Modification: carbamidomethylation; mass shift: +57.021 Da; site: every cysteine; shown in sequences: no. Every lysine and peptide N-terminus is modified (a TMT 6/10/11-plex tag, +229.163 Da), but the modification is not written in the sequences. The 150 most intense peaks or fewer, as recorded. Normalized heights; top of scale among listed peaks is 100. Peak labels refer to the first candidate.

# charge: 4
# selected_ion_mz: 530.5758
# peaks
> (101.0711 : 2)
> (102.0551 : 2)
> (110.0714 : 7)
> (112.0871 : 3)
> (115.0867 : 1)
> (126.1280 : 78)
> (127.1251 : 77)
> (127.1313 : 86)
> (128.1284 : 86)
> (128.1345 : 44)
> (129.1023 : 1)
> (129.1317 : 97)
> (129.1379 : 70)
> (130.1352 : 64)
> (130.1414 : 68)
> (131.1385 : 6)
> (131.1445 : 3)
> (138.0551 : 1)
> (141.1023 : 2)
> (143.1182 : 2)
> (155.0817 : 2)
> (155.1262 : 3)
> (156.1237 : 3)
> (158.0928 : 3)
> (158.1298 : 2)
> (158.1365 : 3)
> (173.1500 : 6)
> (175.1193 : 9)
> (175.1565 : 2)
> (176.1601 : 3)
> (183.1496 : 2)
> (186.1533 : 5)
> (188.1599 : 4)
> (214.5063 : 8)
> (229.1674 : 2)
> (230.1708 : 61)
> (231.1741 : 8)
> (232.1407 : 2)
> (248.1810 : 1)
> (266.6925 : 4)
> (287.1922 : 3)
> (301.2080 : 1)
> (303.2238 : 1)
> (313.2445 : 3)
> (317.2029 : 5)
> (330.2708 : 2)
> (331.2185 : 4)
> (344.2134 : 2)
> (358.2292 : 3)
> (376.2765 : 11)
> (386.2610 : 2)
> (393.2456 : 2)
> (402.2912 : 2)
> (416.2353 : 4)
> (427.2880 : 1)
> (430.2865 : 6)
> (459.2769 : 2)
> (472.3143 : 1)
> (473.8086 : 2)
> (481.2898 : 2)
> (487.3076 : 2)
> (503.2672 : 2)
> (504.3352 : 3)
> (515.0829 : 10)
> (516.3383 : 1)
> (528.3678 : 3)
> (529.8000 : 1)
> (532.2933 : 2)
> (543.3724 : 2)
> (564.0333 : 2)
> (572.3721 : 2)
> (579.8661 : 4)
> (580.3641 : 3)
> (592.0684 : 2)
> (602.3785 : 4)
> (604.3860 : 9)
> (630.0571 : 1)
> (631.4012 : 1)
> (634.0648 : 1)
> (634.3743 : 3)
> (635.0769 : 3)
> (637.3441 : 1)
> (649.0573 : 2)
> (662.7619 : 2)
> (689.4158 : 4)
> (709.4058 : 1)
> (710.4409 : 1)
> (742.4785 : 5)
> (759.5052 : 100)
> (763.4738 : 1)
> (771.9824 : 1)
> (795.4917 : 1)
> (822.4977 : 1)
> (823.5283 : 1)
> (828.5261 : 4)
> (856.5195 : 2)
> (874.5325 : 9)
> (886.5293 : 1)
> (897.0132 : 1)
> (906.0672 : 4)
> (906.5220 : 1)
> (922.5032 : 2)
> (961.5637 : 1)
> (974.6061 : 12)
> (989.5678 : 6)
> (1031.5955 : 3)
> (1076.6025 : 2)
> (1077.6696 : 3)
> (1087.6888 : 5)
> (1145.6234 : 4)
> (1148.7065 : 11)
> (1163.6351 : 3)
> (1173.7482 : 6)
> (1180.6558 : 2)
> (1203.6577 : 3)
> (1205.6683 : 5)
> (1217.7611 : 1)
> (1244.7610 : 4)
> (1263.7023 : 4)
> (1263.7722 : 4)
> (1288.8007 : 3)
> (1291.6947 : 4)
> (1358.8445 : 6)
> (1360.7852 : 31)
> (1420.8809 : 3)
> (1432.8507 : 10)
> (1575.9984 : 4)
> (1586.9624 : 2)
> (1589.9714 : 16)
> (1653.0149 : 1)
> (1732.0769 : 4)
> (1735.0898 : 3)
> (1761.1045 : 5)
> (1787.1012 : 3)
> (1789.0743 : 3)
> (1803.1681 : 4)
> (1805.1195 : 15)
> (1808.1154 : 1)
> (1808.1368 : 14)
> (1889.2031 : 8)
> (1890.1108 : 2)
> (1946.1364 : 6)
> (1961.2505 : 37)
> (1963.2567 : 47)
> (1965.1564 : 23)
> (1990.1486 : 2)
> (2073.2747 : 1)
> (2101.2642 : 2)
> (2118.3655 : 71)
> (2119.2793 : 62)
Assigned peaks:
- 759.5052: y5
- 129.1317: tag reporter
- 127.1313: tag reporter
- 128.1284: tag reporter
- 126.1280: tag reporter
- 127.1251: tag reporter
- 129.1379: tag reporter
- 130.1414: tag reporter
- 130.1352: tag reporter
- 2119.2793: p
- 230.1708: tag ion
- 128.1345: tag reporter
- 1360.7852: b9
- 974.6061: b5
- 175.1193: y1
- 874.5325: y6
- 231.1741: tag ion isotope
- 131.1385: tag reporter
- 742.4785: y5-NH3
- 1087.6888: b6
- 579.8661: b7++
- 331.2185: b1
- 131.1445: tag reporter
- 158.0928: y1-NH3
- 528.3678: internal-GLK
- 580.3641: b7++ isotope
- 112.0871: imm R-NH3
- 1789.0743: y13
- 481.2898: y7++
- 572.3721: y3-NH3
- 649.0573: b13+++
- 1586.9624: y11-NH3
- 459.2769: b2
- 101.0711: imm Q
- 232.1407: y2
- 856.5195: y6-H2O
- 516.3383: internal-GTK
- 961.5637: y7
- 303.2238: a1
- 630.0571: b12+++
- 822.4977: y12-NH3++
- 709.4058: b10++
- 886.5293: y13-NH3++
Proposed peptides:
#1 TQGTKIASDGLKGR - 99%
PTMs: only the fixed ones
Formula: C83[13C]12H166N23[15N]3O27
Error: +0.5 ppm
Bonds covered: 10 of 13
Protein: Small ribosomal subunit protein eS1 (RPS3A, P61247)
Residues: 52-65
Neutral mass: 2118.274 Da
Stretches of unproven order: G3-K5, L11-K12

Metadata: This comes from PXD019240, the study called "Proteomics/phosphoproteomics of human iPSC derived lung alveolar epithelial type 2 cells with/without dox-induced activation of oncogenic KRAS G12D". Species of origin: Homo sapiens. Experimental condition: strain: iPSC line with NKX2-1 GFP and SFTPC tdTomato reporters; material: iPSC-derived alveolar epithelial type 2 cells; genotype: doxycycline-inducible KRAS G12D in AAVS1; extract: whole proteome; tmt mix: doxycycline vs vehicle. Enzymatic digestion was performed using trypsin. Run on Q Exactive HF-X. Charge deconvolution was applied to those fragments whose charge was readable.